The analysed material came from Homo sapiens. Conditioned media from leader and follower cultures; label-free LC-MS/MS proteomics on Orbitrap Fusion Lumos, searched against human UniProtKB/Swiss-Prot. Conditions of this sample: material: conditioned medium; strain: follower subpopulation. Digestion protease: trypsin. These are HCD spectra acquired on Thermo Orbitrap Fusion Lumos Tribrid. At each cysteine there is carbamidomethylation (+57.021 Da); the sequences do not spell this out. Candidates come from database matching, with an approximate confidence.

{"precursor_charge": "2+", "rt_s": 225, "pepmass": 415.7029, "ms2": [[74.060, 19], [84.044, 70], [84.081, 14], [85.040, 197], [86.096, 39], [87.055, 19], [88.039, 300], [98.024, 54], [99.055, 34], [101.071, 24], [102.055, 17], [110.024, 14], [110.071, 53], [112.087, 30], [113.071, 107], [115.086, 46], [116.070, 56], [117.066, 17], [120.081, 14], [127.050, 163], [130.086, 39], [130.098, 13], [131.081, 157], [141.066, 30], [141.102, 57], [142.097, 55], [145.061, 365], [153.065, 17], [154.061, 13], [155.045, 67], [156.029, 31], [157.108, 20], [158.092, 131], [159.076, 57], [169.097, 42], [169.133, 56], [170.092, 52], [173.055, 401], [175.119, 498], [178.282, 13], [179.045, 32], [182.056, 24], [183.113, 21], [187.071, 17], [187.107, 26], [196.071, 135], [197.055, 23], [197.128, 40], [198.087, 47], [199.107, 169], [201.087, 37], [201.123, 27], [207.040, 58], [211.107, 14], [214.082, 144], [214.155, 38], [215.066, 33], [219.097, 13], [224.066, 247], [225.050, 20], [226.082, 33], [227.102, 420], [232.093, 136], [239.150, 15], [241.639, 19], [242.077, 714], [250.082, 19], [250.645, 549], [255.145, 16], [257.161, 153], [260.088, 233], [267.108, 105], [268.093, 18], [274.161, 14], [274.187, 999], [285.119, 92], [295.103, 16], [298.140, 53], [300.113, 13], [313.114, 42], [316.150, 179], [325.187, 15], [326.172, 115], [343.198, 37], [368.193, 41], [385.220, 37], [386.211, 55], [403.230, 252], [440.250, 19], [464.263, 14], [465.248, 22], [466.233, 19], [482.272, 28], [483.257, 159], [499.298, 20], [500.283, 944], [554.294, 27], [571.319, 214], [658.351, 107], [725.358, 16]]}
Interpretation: DGSAPEVR
Probability correct: 99%
Molecular formula: C33H55N11O14; Mass error: -2.1 ppm; Cleavages seen: 6 of 7; Protein match: Neurosecretory protein VGF (VGF, O15240); Observed mass: 829.391 Da; Residues whose order the peaks leave open: D1-G2
Ions assigned: 84.044 is imm E-H2O; 88.039 is a1; 102.055 is imm E; 112.087 is imm R-NH3; 131.081 is SA-CO internal; 141.066 is SA-H2O internal; 141.102 is AP-CO internal; 145.061 is a2; 155.045 is b2-H2O; 157.108 is y1-H2O; 158.092 is y1-NH3; 159.076 is SA internal; 169.097 is AP internal; 173.055 is b2; 175.119 is y1; 199.107 is PE-CO internal; 227.102 is PE internal; 232.093 is a3; 241.639 is y4-H2O++; 242.077 is b3-H2O; 250.645 is y4++; 257.161 is y2-NH3; 260.088 is b3; 274.187 is y2; 298.140 is APE internal; 313.114 is b4-H2O; 326.172 is PEV internal; 385.220 is y3-H2O; 403.230 is y3; 482.272 is y4-H2O; 483.257 is y4-NH3; 500.283 is y4; 554.294 is y5-NH3; 571.319 is y5; 658.351 is y6